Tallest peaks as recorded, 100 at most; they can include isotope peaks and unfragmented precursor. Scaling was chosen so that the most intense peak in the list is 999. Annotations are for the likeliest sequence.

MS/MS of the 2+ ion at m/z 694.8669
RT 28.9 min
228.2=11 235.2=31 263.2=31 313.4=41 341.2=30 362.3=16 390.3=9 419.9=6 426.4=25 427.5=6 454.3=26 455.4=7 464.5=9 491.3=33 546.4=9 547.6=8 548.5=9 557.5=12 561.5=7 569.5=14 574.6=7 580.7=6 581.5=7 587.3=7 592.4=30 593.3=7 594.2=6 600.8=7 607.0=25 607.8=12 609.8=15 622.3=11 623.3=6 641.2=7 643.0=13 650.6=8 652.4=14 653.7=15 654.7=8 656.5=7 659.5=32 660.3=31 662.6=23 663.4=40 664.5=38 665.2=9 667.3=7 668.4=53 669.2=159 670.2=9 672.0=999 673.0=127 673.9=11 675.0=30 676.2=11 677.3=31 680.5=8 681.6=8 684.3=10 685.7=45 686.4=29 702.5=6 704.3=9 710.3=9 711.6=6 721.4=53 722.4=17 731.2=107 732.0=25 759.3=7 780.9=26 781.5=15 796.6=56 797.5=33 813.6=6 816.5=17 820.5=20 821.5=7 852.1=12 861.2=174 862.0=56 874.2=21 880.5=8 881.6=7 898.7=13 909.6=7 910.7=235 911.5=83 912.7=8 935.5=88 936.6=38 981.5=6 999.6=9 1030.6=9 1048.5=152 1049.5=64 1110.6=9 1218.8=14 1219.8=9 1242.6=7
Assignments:
491.3 → y4
592.4 → y5 +T
721.4 → y6 +E
935.5 → y8 +DV
1048.5 → y9 +I
341.2 → b4
454.3 → b5 +I
668.4 → b7 +DV
797.5 → b8 +E
313.4 → a4
426.4 → a5
455.4 → b5 M+1
593.3 → y5 M+1
722.4 → y6 M+1
936.6 → y8 M+1
1049.5 → y9 M+1
Call: GLGIIDVETTENK
Probability correct: 0.90
Formula: C59H101N15O23; Calculated monoisotopic mass: 1387.7195 Da; Mass error: -0.2 ppm; Explained intensity: 19%; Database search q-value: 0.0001; Precursor neutral mass: 1387.719 Da

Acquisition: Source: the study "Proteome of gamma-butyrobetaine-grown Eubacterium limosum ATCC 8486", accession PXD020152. The sample was prepared from Eubacterium limosum. Proteome of Eubacterium limosum grown on gamma-butyrobetaine to identify enzymes for its demethylation. Four biological replicate cultures were analyzed; comparison to lactate-grown cells comes from earlier datasets. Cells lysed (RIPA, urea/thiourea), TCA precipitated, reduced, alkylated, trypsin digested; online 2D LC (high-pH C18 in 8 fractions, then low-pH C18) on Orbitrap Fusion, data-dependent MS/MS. Sample conditions: strain: ATCC 8486; genome: CP019962.1; material: cells; treatment: gamma-butyrobetaine as growth substrate; dose: 50 mM; medium: defined anaerobic low salt medium. Cleavage enzyme: trypsin. Instrument for these spectra: Orbitrap Fusion. Expect fragment mass errors of up to 0.5 m/z.